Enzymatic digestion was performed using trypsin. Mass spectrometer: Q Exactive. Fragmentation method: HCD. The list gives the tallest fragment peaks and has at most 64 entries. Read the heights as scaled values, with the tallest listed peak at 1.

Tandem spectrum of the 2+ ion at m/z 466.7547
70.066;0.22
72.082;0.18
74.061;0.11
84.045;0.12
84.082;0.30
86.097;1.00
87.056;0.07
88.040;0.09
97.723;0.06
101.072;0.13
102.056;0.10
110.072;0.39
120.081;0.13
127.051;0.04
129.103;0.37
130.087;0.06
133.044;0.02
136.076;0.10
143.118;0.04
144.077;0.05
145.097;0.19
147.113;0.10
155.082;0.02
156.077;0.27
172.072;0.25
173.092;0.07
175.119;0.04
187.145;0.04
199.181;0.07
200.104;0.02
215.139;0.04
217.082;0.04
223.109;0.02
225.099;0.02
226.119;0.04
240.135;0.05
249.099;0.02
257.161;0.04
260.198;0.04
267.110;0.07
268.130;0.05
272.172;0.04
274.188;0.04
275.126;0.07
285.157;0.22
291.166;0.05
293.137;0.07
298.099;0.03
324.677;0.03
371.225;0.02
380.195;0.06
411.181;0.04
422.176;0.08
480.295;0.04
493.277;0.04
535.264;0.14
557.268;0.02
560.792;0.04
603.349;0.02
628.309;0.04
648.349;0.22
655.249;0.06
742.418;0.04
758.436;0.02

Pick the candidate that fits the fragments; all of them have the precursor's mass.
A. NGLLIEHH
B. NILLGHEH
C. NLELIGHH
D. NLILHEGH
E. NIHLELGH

NGLLIEHH, choice A.

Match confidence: 99%
Interpreted peaks: 86.10 = imm L/I | 110.07 = imm H | 156.08 = y1 | 172.07 = b2 | 648.35 = y5 | 285.16 = b3 | 535.26 = y4 | 84.05 = imm E-H2O | 102.06 = imm E | 422.18 = y3 | 267.11 = EH internal | 275.13 = y2-H2O | 293.14 = y2 | 87.06 = a1 | 380.20 = IEH internal | 144.08 = a2 | 493.28 = LIEH internal | 257.16 = a3 | 324.68 = y5²⁺ | 249.10 = EH-H2O internal